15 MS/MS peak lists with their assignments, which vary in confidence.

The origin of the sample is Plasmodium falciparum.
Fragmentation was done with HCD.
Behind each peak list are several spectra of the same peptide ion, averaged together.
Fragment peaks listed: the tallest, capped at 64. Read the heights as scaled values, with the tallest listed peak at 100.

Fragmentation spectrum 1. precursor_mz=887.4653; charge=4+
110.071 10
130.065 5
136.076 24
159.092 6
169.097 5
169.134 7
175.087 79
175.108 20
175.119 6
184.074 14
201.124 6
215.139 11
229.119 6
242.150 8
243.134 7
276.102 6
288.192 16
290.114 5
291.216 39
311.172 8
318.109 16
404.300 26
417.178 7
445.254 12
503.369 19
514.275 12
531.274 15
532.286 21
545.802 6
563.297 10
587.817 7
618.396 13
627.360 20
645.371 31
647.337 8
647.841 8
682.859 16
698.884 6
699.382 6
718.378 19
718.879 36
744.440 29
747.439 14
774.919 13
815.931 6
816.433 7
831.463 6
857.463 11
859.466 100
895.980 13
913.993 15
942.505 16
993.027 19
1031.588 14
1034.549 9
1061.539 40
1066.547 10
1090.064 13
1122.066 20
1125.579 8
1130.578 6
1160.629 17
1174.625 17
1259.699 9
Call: (itraq4)-TAQSIVDW(ox)LLQM(ox)TGPVFSHVEGNIEDVLK(itraq4)
Estimated probability: 99%
Runners-up: none in contention
Order taken from the database: T1-Q3, P15-V16, F17-S18, G22-I24
Fragment matches: 859.466 is b7, 1061.539 is b8, 291.216 is y1, 645.371 is b5, 744.440 is b6, 404.300 is y2, 532.286 is b4, 1122.066 is y19-NH3 2+, 627.360 is b5-H2O, 503.369 is y3, 993.027 is y17 2+, 1174.625 is b9, 1160.629 is y9, 942.505 is y16 2+, 318.109 is int DW(ox), 913.993 is y15 2+, 1031.588 is y8, 747.439 is y5, 618.396 is y4, 445.254 is b3, 514.275 is b4-H2O, 215.139 is int IE-CO, 110.071 is imm H, 1066.547 is y18 2+, 1034.549 is y18-CH4SO 2+, 1259.699 is y10, 242.150 is int LQ, 417.178 is int VDW(ox), 243.134 is int IE, 816.433 is y13 2+ 13C, 699.382 is y11 2+ 13C, 276.102 is int QM(ox), 698.884 is y11 2+, 831.463 is a7, 229.119 is int VE, 1130.578 is y19 2+, 159.092 is imm W, 201.124 is int SI, 815.931 is y13 2+, 290.114 is int DW(ox)-CO

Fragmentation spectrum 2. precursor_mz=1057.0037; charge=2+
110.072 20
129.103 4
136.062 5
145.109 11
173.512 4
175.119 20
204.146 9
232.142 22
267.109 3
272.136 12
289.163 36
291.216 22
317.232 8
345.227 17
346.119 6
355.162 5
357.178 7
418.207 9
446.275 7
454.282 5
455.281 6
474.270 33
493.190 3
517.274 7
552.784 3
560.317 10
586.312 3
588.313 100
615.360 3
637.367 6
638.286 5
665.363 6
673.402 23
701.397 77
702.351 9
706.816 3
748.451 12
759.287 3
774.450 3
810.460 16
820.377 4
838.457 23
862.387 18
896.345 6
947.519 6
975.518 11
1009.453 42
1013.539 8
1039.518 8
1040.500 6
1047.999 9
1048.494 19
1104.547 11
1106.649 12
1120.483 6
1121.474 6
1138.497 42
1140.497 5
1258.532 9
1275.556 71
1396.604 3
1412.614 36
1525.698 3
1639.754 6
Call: (itraq4)-SIENLHHEFC(cam)GQVENR
Estimated probability: 99%
Runners-up: none in contention
Species: Plasmodium falciparum; Order taken from the database: G11-Q12
Fragment matches: 588.313 is b4, 701.397 is b5, 1275.556 is y10, 1138.497 is y9, 1009.453 is y8, 289.163 is y2, 1412.614 is y11, 474.270 is b3, 838.457 is b6, 673.402 is a5, 232.142 is b1, 175.119 is y1, 110.072 is imm H, 1048.494 is precursor-NH3 2+, 862.387 is y7, 345.227 is b2, 810.460 is a6, 272.136 is y2-NH3, 145.109 is cleaved tag, 975.518 is b7, 560.317 is a4, 418.207 is y3, 1258.532 is y10-NH3, 204.146 is a1, 1047.999 is precursor-H2O 2+, 702.351 is y6, 317.232 is a2, 446.275 is a3, 517.274 is y4, 357.178 is int IEN, 947.519 is a7, 346.119 is int C(cam)GQ, 1121.474 is y9-NH3, 1120.483 is y9-H2O, 1639.754 is y13, 638.286 is y10 2+, 820.377 is y13 2+, 1525.698 is y12, 267.109 is int HE, 552.784 is b8 2+, 706.816 is y11 2+, 493.190 is int FC(cam)GQ

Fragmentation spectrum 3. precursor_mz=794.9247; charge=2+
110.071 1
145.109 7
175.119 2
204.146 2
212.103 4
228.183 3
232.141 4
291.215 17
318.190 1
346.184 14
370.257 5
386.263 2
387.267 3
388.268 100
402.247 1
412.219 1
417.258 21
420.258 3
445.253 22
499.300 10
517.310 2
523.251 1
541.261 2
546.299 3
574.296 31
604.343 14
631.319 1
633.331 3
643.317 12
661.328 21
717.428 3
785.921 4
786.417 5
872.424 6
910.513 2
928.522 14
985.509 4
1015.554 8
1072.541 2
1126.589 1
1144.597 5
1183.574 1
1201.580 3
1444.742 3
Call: (itraq4)-SNVESPNISEPK(itraq4)
Estimated probability: 99%
Runners-up: none in contention
Order taken from the database: P6-N7
Fragment matches: 388.268 is y2, 574.296 is b4, 445.253 is b3, 417.258 is a3, 661.328 is b5, 291.215 is y1, 346.184 is b2, 928.522 is y7, 604.343 is y4, 643.317 is b5-H2O, 499.300 is y3-H2O, 1015.554 is y8, 145.109 is cleaved tag, 872.424 is b7, 786.417 is precursor-NH3 2+, 370.257 is y2-H2O, 1144.597 is y9, 785.921 is precursor-H2O 2+, 985.509 is b8, 232.141 is b1, 212.103 is int PN, 546.299 is a4, 1201.580 is b10, 717.428 is y5, 633.331 is a5, 204.146 is a1, 541.261 is int PNISE, 910.513 is y7-H2O, 517.310 is y3, 1072.541 is b9, 318.190 is a2, 1126.589 is y9-H2O, 1183.574 is b10-H2O, 412.219 is int SPNI

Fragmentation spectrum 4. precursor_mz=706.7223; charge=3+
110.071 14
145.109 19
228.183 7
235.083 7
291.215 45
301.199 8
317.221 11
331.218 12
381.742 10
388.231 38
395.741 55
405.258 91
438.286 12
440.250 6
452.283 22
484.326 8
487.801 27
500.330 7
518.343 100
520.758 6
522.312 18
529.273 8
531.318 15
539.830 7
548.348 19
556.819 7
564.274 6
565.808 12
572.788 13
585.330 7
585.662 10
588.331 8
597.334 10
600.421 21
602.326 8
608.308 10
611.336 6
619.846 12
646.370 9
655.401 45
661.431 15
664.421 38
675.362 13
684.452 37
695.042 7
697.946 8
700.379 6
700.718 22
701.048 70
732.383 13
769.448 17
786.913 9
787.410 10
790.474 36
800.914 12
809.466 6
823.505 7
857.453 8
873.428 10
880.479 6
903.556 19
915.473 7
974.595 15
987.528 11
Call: (itraq4)-MK(itraq4)LEIASC(cam)QNHLNK(itraq4)
Estimated probability: 99%
Runners-up: none in contention
Species: Plasmodium falciparum; Order taken from the database: M1-K2
Fragment matches: 518.343 is y3, 405.258 is y2, 701.048 is precursor-NH3 3+, 395.741 is b4 2+, 655.401 is y4, 291.215 is y1, 388.231 is y2-NH3, 790.474 is b4, 487.801 is b6 2+, 452.283 is b5 2+, 700.718 is precursor-H2O 3+, 145.109 is cleaved tag, 548.348 is b2, 903.556 is b5, 522.312 is b7-H2O 2+, 769.448 is y5, 531.318 is b7 2+, 974.595 is b6, 661.431 is b3, 110.071 is imm H, 572.788 is y8 2+, 675.362 is b9 2+, 732.383 is b10 2+, 800.914 is b11 2+, 331.218 is b3 2+, 608.308 is y9 2+, 602.326 is b8-H2O 2+, 857.453 is b12 2+, 529.273 is y7 2+, 500.330 is y3-H2O, 520.758 is y7-NH3 2+, 880.479 is y6-NH3, 564.274 is y8-NH3 2+, 611.336 is b8 2+

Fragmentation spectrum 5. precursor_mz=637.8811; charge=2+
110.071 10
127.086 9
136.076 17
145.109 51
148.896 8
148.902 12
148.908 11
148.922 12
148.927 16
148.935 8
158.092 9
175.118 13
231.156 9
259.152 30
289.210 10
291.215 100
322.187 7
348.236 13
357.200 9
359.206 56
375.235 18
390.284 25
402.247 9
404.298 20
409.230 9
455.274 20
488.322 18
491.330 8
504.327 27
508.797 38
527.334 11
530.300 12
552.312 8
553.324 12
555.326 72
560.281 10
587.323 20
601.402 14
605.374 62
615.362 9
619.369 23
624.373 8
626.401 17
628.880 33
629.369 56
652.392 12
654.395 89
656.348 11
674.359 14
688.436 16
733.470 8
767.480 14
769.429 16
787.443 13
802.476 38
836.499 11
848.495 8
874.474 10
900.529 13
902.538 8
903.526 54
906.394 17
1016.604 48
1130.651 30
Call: (itraq4)-NITNSLILSR
Estimated probability: 99%
Runners-up: none in contention
Order taken from the database: L8-S9
Fragment matches: 629.369 is precursor-NH3 2+, 903.526 is y8, 145.109 is cleaved tag, 1016.604 is y9, 802.476 is y7, 628.880 is precursor-H2O 2+, 259.152 is b1, 587.323 is b4, 455.274 is b3-H2O, 375.235 is y3, 488.322 is y4, 769.429 is b6-H2O, 688.436 is y6, 674.359 is b5, 601.402 is y5, 787.443 is b6, 175.118 is y1, 900.529 is b7, 656.348 is b5-H2O, 158.092 is y1-NH3, 231.156 is a1

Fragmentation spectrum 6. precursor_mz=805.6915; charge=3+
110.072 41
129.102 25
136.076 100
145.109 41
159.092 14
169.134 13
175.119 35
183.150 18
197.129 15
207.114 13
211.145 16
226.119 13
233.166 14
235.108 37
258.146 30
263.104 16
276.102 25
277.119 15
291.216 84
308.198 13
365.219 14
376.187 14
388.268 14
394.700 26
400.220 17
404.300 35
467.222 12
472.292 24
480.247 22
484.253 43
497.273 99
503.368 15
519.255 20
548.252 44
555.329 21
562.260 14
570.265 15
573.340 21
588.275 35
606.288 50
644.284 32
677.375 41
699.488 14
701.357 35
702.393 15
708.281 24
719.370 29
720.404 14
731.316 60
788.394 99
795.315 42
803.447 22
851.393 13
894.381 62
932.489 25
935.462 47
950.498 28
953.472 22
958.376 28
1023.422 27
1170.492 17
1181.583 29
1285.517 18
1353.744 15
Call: (itraq4)-TEGSSISFIDFEYSC(cam)PM(ox)ER
Estimated probability: 99%
Runners-up: none in contention
Order taken from the database: T1-S4, S7-F8, I9-D10, F11-E12, P16-E18
Fragment matches: 136.076 is imm Y, 788.394 is b7-H2O, 894.381 is y7-CH4SO, 731.316 is y6-CH4SO, 606.288 is b5, 935.462 is b8-H2O, 548.252 is y4, 484.253 is y4-CH4SO, 795.315 is y6, 145.109 is cleaved tag, 175.119 is y1, 588.275 is b5-H2O, 701.357 is b6-H2O, 644.284 is y5-CH4SO, 1181.583 is b10, 719.370 is b6, 958.376 is y7, 1023.422 is y8-CH4SO, 708.281 is y5, 953.472 is b8, 519.255 is b4, 1285.517 is y10-CH4SO, 1170.492 is y9-CH4SO, 376.187 is int FID

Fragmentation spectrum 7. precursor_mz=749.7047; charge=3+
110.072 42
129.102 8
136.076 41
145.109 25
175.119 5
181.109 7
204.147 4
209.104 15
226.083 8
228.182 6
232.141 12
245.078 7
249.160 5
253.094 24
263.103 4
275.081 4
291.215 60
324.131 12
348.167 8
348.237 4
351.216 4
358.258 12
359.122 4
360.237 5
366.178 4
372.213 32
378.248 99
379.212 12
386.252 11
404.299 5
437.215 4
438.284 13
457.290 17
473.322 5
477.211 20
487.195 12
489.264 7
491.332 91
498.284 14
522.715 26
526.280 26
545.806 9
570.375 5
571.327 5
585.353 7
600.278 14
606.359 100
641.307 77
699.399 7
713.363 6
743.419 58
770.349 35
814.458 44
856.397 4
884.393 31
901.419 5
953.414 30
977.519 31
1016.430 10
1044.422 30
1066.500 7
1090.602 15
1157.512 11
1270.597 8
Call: (itraq4)-SFFDENC(cam)ILYAHDISK(itraq4)
Estimated probability: 99%
Runners-up: none in contention
Order taken from the database: none
Fragment matches: 606.359 is y4, 378.248 is y2, 491.332 is y3, 641.307 is b4, 291.215 is y1, 743.419 is y5, 814.458 is y6, 110.072 is imm H, 136.076 is imm Y, 770.349 is b5, 372.213 is y5 2+, 884.393 is b6, 977.519 is y7, 1044.422 is b7, 526.280 is b3, 145.109 is cleaved tag, 253.094 is int HD, 209.104 is int AH, 1090.602 is y8, 498.284 is a3, 379.212 is b2, 324.131 is int AHD, 232.141 is b1, 487.195 is int YAHD, 1157.512 is b8, 1016.430 is a7, 545.806 is y8 2+, 1270.597 is b9, 489.264 is y7 2+, 181.109 is int AH-CO, 245.078 is int DE, 473.322 is y3-H2O, 360.237 is y2-H2O, 204.147 is a1, 275.081 is int NC(cam), 366.178 is int HDI, 263.103 is int FD, 856.397 is a6, 351.216 is a2, 437.215 is int AHDI, 359.122 is int DEN

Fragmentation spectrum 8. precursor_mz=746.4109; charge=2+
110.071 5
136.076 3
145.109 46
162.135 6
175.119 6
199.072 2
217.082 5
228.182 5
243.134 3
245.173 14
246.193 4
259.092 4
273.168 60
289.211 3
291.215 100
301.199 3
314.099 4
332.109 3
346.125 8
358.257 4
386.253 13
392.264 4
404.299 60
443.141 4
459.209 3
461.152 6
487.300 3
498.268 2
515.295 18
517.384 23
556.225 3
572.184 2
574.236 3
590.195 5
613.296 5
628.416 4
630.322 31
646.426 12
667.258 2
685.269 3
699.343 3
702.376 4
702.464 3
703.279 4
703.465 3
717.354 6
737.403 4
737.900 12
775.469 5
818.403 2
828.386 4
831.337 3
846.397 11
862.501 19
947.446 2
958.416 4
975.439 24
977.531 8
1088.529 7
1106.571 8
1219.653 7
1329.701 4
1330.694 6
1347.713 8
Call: (itraq4)-QIEDSEEIIK(itraq4)
Estimated probability: 99%
Runners-up: none in contention
Order taken from the database: none
Fragment matches: 291.215 is y1, 273.168 is b1, 404.299 is y2, 145.109 is cleaved tag, 630.322 is b4, 975.439 is b7, 517.384 is y3, 862.501 is y6, 515.295 is b3, 245.173 is a1, 386.253 is b2, 737.900 is precursor-NH3 2+, 646.426 is y4, 846.397 is b6, 1106.571 is y8, 977.531 is y7, 346.125 is int SEE, 1219.653 is y9, 1088.529 is b8, 461.152 is int EDSE, 717.354 is b5, 613.296 is b4-NH3, 775.469 is y5, 217.082 is int SE, 737.403 is precursor-H2O 2+, 958.416 is b7-NH3, 628.416 is y4-H2O, 259.092 is int EE, 828.386 is b6-H2O, 314.099 is int EDS-H2O, 358.257 is a2, 487.300 is a3, 699.343 is b5-H2O, 459.209 is int SEEI, 243.134 is int IE, 332.109 is int EDS, 947.446 is a7, 199.072 is int SE-H2O, 498.268 is b3-NH3, 818.403 is a6

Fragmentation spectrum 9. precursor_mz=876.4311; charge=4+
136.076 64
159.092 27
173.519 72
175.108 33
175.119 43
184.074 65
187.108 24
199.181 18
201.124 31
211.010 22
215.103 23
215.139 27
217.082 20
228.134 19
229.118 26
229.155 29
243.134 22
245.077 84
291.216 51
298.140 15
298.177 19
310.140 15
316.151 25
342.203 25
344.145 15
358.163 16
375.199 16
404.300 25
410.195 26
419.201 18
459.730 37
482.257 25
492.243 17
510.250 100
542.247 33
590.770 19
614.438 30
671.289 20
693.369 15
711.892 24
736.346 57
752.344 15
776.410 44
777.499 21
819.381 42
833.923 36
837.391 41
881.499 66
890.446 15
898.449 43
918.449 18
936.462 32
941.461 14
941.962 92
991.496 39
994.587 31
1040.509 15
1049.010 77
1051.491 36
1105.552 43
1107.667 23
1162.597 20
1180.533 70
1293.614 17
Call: (itraq4)-MSFPETVDEILDVSEDEGEELISFK(itraq4)AER
Estimated probability: 99%
Runners-up: none in contention
Order taken from the database: M1-F3, P4-E5, G18-E20, S23-K25, A26-E27
Fragment matches: 510.250 is b3, 941.962 is y15 2+, 245.077 is int DE, 1049.010 is y17 2+, 1180.533 is b9, 881.499 is y6, 736.346 is b5, 776.410 is y12 2+, 898.449 is y14 2+, 1105.552 is y18 2+, 175.119 is y1, 819.381 is b6-H2O, 837.391 is b6, 991.496 is y16 2+, 1051.491 is b8, 833.923 is y13 2+, 542.247 is int PETVD, 936.462 is b7, 201.124 is int TV, 994.587 is y7, 215.139 is int EI-CO, 229.118 is int LD, 482.257 is a3, 342.203 is int ILD, 316.151 is int TVD, 711.892 is y11 2+, 187.108 is int VS, 1107.667 is y8, 215.103 is int VD, 243.134 is int EI, 217.082 is int SE, 671.289 is int PETVDE, 918.449 is b7-H2O, 1293.614 is b10, 492.243 is b3-H2O, 358.163 is int DEI, 375.199 is y3, 298.140 is int TVD-H2O, 344.145 is int VDE

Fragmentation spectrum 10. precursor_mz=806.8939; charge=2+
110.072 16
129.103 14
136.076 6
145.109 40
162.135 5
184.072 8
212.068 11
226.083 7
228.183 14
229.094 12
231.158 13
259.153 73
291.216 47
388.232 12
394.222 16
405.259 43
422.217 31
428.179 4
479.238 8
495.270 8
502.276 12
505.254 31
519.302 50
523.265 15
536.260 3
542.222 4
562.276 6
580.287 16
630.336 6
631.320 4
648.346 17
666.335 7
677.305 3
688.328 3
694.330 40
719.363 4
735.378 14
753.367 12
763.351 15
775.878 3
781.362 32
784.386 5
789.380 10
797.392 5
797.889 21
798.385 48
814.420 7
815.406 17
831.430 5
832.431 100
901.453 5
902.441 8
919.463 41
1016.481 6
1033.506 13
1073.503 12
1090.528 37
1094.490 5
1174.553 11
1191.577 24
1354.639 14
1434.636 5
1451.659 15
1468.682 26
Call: (itraq4)-NYTGNSPSENNK(itraq4)
Estimated probability: 99%
Runners-up: none in contention
Species: Plasmodium falciparum; Order taken from the database: none
Fragment matches: 832.431 is y6, 259.153 is b1, 519.302 is y3, 798.385 is precursor-NH3 2+, 291.216 is y1, 405.259 is y2, 919.463 is y7, 694.330 is b5, 145.109 is cleaved tag, 1090.528 is y9, 781.362 is b6, 422.217 is b2, 505.254 is b3-H2O, 1191.577 is y10, 797.889 is precursor-H2O 2+, 815.406 is y6-NH3, 648.346 is y4, 580.287 is b4, 394.222 is a2, 763.351 is b6-H2O, 523.265 is b3, 1354.639 is y11, 735.378 is y5, 231.158 is a1, 1033.506 is y8, 1073.503 is y9-NH3, 502.276 is y3-NH3, 753.367 is a6, 388.232 is y2-NH3, 229.094 is int NN, 1174.553 is y10-NH3, 902.441 is y7-NH3, 495.270 is a3, 814.420 is y6-H2O, 666.335 is a5, 562.276 is b4-H2O, 630.336 is y4-H2O, 1016.481 is y8-NH3, 136.076 is imm Y, 901.453 is y7-H2O, 1094.490 is b9, 631.320 is y4-NH3, 542.222 is int PSENN, 428.179 is int PSEN, 677.305 is b5-NH3

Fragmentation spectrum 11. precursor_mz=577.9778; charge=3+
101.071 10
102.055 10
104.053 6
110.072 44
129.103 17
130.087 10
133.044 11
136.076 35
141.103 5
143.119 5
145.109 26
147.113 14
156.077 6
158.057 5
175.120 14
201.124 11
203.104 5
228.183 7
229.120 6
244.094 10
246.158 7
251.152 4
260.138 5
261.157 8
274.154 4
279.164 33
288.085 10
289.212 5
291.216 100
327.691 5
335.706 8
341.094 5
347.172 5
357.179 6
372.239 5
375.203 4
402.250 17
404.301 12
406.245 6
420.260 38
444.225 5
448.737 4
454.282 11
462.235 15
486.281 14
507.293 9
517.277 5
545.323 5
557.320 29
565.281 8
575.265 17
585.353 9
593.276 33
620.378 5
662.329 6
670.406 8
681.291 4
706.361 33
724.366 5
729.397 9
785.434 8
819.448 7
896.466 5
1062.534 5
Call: (itraq4)-TESMIIQDIHEK(itraq4)
Estimated probability: 99%
Runners-up: none in contention
Species: Plasmodium falciparum; Order taken from the database: none
Fragment matches: 291.216 is y1, 110.072 is imm H, 420.260 is y2, 593.276 is b4, 279.164 is y3 2+, 706.361 is b5, 557.320 is y3, 145.109 is cleaved tag, 402.250 is y2-H2O, 575.265 is b4-H2O, 462.235 is b3, 486.281 is int MIIQ, 201.124 is int DI-CO, 102.055 is imm E, 101.071 is imm Q, 244.094 is int QD, 565.281 is a4, 670.406 is y4, 785.434 is y5, 335.706 is y4 2+, 246.158 is b1, 819.448 is b6, 357.179 is int IQD, 104.053 is imm M, 229.120 is int DI, 444.225 is b3-H2O, 896.466 is y6-NH3, 1062.534 is b8, 375.203 is b2, 448.737 is y6-NH3 2+, 251.152 is int IH

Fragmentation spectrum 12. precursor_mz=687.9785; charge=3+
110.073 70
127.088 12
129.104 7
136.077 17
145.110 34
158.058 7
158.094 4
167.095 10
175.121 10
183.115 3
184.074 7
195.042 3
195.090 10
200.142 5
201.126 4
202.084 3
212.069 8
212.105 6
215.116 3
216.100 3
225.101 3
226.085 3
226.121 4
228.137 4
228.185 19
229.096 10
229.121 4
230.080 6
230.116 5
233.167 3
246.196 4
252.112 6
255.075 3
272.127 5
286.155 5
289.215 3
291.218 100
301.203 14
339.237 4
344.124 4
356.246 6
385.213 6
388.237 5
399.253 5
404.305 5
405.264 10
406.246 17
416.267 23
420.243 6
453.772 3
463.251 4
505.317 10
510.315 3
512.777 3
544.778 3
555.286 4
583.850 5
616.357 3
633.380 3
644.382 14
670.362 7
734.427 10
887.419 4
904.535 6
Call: (itraq4)-SFSNDNVNNM(ox)C(cam)NVDK(itraq4)
Estimated probability: 60%
Runners-up: anything else (40%)
Fragment matches: 291.218 is y1, 145.110 is cleaved tag, 406.246 is y2, 505.317 is y3, 388.237 is y2-H2O, 344.124 is int NDN

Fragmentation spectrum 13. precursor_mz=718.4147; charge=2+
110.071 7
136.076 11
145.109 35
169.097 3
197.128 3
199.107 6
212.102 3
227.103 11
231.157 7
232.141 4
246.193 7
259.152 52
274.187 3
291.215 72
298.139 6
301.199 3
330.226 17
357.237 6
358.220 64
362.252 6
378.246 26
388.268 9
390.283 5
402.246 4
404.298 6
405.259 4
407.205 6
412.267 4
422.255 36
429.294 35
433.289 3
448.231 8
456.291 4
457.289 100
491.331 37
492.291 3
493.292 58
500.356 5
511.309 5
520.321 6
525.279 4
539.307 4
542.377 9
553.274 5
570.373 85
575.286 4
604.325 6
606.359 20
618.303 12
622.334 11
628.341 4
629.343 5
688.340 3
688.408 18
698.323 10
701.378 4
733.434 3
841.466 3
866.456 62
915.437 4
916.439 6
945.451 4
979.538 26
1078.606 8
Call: (itraq4)-NVVIFPEAMK(itraq4)
Estimated probability: 99%
Runners-up: none in contention
Order taken from the database: F5-P6
Fragment matches: 457.289 is b3, 570.373 is b4, 291.215 is y1, 358.220 is b2, 866.456 is y6, 493.292 is y3, 259.152 is b1, 422.255 is y2, 145.109 is cleaved tag, 429.294 is a3, 979.538 is y7, 330.226 is a2, 622.334 is y4, 227.103 is int PE, 542.377 is a4, 1078.606 is y8, 231.157 is a1, 199.107 is int PE-CO, 298.139 is int PEA, 604.325 is y4-H2O, 701.378 is y5-H2O, 274.187 is y1-NH3

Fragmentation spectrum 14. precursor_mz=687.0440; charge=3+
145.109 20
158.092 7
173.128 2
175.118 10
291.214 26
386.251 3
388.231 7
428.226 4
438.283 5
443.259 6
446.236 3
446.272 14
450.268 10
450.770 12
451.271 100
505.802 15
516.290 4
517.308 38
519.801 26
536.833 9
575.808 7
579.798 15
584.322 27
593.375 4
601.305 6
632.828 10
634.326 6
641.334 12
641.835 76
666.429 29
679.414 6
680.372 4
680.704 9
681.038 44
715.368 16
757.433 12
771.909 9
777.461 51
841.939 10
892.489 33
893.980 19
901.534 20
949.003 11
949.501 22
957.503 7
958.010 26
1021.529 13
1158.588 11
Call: (itraq4)-QLQK(itraq4)DHEDFLASLAR
Estimated probability: 99%
Runners-up: none in contention
Order taken from the database: Q3-D5, S12-A14
Fragment matches: 451.271 is b5 2+, 641.835 is b8 2+, 777.461 is y7, 681.038 is precursor-H2O 3+, 517.308 is y5, 892.489 is y8, 584.322 is b7 2+, 519.801 is b6 2+, 901.534 is b5, 145.109 is cleaved tag, 893.980 is y14 2+, 715.368 is b9 2+, 579.798 is y10 2+, 446.272 is y4, 1021.529 is y9, 1158.588 is y10, 175.118 is y1, 632.828 is b8-H2O 2+, 841.939 is b12-H2O 2+, 771.909 is b10 2+, 575.808 is b7-NH3 2+, 158.092 is y1-NH3, 388.231 is int K(itraq4)D, 516.290 is int QK(itraq4)D, 386.251 is b2

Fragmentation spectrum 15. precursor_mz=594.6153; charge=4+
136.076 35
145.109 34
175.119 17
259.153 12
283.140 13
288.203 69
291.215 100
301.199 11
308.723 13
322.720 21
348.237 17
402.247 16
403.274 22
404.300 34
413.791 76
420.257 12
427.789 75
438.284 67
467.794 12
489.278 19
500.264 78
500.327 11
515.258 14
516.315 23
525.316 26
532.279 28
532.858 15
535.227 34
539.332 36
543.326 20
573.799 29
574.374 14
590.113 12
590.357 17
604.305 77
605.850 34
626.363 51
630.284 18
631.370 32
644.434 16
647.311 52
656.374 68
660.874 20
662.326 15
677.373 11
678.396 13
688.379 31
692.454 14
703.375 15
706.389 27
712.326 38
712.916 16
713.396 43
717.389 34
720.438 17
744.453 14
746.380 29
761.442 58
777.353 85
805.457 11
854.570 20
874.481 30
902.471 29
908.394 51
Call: (itraq4)-NIK(itraq4)PLPLTFEEIK(itraq4)EK(itraq4)
Estimated probability: 99%
Runners-up: none in contention
Order taken from the database: I2-K3, P4-L5, F9-E10
Fragment matches: 291.215 is y1, 427.789 is b5 2+, 656.374 is y8 2+, 761.442 is y10 2+, 605.850 is y7 2+, 145.109 is cleaved tag, 403.274 is y4 2+, 322.720 is b3 2+, 854.570 is b5, 590.357 is precursor-NH3 4+, 402.247 is y2-H2O, 644.434 is b3, 712.916 is y9 2+, 532.858 is b7 2+, 574.374 is b8-H2O 2+, 692.454 is y3, 590.113 is precursor-H2O 4+, 259.153 is b1, 467.794 is y5 2+, 420.257 is y2